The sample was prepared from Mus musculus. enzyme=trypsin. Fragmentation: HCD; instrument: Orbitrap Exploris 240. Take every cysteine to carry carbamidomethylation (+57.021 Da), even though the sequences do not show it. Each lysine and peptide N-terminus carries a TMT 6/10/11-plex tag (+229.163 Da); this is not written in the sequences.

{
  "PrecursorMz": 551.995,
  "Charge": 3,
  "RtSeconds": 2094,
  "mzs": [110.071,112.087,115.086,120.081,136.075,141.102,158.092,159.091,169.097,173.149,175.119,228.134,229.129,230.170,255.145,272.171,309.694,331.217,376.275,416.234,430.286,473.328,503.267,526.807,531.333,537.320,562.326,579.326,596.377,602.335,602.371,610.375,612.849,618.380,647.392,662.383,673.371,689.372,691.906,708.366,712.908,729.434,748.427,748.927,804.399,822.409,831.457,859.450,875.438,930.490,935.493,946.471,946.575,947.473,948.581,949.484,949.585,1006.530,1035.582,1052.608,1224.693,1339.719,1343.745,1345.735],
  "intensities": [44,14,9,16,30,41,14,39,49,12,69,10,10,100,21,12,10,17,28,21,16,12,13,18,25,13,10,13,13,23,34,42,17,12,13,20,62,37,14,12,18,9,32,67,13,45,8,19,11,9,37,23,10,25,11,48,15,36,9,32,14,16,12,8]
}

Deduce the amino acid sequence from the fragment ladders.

The precursor, m/z 551.995 with charge state 3+, has neutral mass 1652.963 Da.

In the y series, reading runs from the C-terminus and begins at water plus a proton (19.018):
y1 175.119: +156.101 = R
y2 272.171: +97.052 = P
y? 1052.608: +780.437 = residues left unassigned
y? 1224.693: +172.085 = a gap that fits A + T (order open)
The last y ion falls 429.28 short of MH+, which corresponds to a gap that fits L/I + S, or T + V, after taking off the terminal +229.16 (order open)

b ladder, starting at 1.007 for a proton, read from the N-terminus:
b1 331.217: +330.210 = T with the terminal +229.16
b2 430.286: +99.069 = V
b3 531.333: +101.047 = T
b4 602.371: +71.038 = A

Combined: TVTA[780.437]PR. These steps give only the mass of each gap.

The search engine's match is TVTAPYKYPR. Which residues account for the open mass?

PYK[TMT6plex]Y accounts for the 780.437 gap (calc. 780.437).
Peptide mass: 1652.966 Da (calculated).

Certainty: 99%
Ion assignments: {"112.09": "Imm-R-NH3", "136.08": "Imm-Y", "158.09": "y1-NH3+", "175.12": "y1+", "230.17": "tag ion", "255.15": "y2-NH3+", "272.17": "y2+", "331.22": "b1+", "430.29": "b2+", "526.81": "y6++", "531.33": "b3+", "562.33": "y7++", "602.37": "b4+", "610.38": "b7++", "612.85": "y8++", "618.38": "PYK internal", "662.38": "y9++", "691.91": "b8++", "1035.58": "y6-NH3+", "1052.61": "y6+", "1224.69": "y8+"}